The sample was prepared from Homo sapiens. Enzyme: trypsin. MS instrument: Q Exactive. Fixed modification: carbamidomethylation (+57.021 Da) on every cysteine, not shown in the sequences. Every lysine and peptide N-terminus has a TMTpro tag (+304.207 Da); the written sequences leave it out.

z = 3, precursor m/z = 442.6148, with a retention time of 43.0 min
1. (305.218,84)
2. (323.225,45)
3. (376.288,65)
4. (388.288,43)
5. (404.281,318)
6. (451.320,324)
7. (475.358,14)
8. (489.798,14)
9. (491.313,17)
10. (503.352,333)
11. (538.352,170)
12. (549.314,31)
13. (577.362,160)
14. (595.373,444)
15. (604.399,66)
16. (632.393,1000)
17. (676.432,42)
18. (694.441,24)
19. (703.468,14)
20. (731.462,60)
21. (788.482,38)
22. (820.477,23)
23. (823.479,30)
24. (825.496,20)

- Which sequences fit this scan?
  VVEVGSK (very high, 99%)

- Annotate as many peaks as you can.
  632.39 = b3+ | 595.37 = y3+ | 503.35 = b2+ | 451.32 = y1+ | 404.28 = b1+ | 538.35 = y2+ | 577.36 = y3-H2O+ | 604.40 = a3+ | 376.29 = a1+ | 731.46 = b4+ | 676.43 = y4-H2O+ | 788.48 = b5+ | 823.48 = y5+ | 694.44 = y4+ | 703.47 = a4+ | 475.36 = a2+

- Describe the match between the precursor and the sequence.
  theoretical_mz=442.6143; error=+1.1 ppm.

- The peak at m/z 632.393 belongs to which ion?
  m/z 632.393: b3+, the first 3 residues (VVE), charge 1+.

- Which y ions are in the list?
  y1, y2, y3, y4 and y5.

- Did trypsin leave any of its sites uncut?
  Missed sites: 0.